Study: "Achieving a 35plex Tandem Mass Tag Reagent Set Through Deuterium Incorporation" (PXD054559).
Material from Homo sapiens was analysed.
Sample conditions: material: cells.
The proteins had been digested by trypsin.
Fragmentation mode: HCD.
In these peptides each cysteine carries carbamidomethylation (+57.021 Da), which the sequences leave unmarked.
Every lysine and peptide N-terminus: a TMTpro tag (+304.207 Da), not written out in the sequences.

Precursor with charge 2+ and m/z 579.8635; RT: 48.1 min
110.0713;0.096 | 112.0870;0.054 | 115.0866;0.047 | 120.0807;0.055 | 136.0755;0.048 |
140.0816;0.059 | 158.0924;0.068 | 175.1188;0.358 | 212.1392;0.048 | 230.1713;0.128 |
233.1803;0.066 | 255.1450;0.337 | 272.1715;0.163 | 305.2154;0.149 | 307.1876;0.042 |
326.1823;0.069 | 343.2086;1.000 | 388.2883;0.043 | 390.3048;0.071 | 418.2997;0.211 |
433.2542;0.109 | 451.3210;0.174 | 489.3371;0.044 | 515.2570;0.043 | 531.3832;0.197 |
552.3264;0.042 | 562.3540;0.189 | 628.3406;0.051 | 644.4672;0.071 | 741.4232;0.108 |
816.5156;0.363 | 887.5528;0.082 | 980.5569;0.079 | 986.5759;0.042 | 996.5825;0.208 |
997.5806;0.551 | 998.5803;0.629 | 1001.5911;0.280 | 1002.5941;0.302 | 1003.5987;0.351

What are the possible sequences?
LLLGDAPR
Probability correct: 99%

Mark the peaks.
* 175.12 = y1
* 272.17 = y2
* 343.21 = y3
* 515.26 = y5
* 628.34 = y6
* 741.42 = y7
* 418.30 = b1
* 531.38 = b2
* 644.47 = b3
* 816.52 = b5
* 887.55 = b6
* 158.09 = y1-17
* 255.15 = y2-17
* 326.18 = y3-17
* 390.30 = a1
* 112.09 = R-17 immonium
* 305.22 = cleaved tag

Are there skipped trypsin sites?
Count: 0.